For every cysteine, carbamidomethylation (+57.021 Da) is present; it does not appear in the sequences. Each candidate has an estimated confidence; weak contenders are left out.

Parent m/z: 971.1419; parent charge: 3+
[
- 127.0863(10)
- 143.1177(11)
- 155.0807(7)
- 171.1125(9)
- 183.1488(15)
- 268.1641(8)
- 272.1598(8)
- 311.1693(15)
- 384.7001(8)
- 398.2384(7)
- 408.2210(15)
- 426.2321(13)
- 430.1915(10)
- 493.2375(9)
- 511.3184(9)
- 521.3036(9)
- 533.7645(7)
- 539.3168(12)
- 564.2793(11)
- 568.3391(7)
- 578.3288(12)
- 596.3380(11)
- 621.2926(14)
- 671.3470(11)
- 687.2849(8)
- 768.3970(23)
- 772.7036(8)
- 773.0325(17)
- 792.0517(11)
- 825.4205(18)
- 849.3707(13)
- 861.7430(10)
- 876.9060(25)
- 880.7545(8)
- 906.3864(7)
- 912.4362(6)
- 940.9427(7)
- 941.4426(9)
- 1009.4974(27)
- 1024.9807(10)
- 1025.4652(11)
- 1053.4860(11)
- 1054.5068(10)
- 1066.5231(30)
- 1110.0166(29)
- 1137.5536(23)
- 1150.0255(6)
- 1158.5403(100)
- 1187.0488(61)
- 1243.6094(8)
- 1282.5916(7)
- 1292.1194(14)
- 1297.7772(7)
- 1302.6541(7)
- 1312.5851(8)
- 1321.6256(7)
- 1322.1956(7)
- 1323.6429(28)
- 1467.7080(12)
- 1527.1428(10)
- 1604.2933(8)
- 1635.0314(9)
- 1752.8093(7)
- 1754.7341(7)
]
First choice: GLTGPIGPP[+15.9949]GP[+15.9949]AGAP[+15.9949]GDKGEAGPSGPP[+15.9949]GPTGAR
Confidence: favoured
Precursor neutral mass: 2910.404 Da
Explained peaks: 671.35 is y7; 768.40 is y8; 384.70 is y8(2+); 825.42 is y9; 912.44 is y10; 1009.50 is y11; 1066.52 is y12; 533.76 is y12(2+); 1137.55 is y13; 1024.98 is y23(2+); 1053.49 is y24(2+); 1110.02 is y25(2+); 1158.54 is y26(2+); 1187.05 is y27(2+); 1243.61 is y28(2+); 1292.12 is y29(2+); 880.75 is y30(3+); 171.11 is b2; 272.16 is b3; 426.23 is b5; 539.32 is b6; 596.34 is b7; 1150.03 is y26-NH3(2+); 311.17 is b4-H2O; 408.22 is b5-H2O; 521.30 is b6-H2O; 578.33 is b7-H2O; 143.12 is a2; 398.24 is a5; 511.32 is a6; 568.34 is a7; 127.09 is GP-CO internal; 155.08 is GP internal; 268.16 is GPI internal; 430.19 is DKGE internal

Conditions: Digestion enzyme: trypsin. Acquisition was done on LTQ Orbitrap Velos.